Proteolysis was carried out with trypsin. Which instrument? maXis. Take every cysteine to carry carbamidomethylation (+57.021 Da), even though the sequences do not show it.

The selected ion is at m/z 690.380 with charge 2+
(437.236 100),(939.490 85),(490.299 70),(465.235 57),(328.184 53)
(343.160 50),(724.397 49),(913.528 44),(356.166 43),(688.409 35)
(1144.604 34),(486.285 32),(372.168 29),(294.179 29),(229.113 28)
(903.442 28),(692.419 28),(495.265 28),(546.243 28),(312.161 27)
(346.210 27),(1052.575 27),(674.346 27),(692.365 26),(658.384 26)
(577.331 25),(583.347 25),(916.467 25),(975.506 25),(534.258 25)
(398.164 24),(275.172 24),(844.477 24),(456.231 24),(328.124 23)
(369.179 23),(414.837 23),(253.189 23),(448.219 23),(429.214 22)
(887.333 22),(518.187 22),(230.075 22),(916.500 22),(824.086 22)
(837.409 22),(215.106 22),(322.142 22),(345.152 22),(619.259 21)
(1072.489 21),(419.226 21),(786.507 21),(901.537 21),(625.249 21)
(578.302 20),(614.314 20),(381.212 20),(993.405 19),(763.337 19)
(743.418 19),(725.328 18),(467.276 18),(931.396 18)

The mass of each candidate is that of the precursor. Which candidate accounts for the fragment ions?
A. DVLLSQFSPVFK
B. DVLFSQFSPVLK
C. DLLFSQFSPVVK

A, that is, DVLLSQFSPVFK.

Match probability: 99%
Fragment annotation:
y2	294.179
b3	328.184
y4	490.299
y5	577.331
y6	724.397
y8	939.490
y9	1052.575